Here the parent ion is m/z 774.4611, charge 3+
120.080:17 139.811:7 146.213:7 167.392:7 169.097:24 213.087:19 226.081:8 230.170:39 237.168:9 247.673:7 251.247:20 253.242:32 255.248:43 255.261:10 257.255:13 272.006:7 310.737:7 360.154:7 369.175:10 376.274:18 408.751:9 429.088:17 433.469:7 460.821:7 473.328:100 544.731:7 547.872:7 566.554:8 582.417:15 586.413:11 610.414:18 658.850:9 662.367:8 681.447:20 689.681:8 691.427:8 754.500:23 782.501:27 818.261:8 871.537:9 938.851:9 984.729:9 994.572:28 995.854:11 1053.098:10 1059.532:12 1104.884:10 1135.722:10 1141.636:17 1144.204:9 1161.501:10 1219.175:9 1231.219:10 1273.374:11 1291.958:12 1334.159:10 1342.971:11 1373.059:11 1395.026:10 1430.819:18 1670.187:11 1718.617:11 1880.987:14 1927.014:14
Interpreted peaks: {"Imm-F": 120.080, "whole tag": 230.170, "y2^2+": 237.168, "internal-PDF": 360.154, "y1": 376.274, "y2": 473.328, "a4": 582.417, "y3": 586.413, "b4": 610.414, "b5": 681.447, "y5": 754.500, "b6": 782.501, "b8": 994.572, "b9": 1141.636}
Best match: [+229.1629]-IGPIATPDFIQNAPALPK[+229.1629]
Assignment confidence: 99%
Other contenders: none found
Elemental formula: C103[13C]8H179N23[15N]2O28 | Calculated monoisotopic mass: 2320.3560 Da | Precursor mass error: +2.3 ppm | Cleavages seen: 9 of 17 | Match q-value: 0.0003

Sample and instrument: The sample comes from Cyprinodon variegatus. Recorded for this sample: run type: fraction series; material: liver; sex: male; TMT mix: 5 ethinyl estradiol 100 ng/L pools and 5 solvent control (DMSO) pools; time: 7 days exposure. Cleavage enzyme: trypsin. The instrument used was LTQ Orbitrap Elite.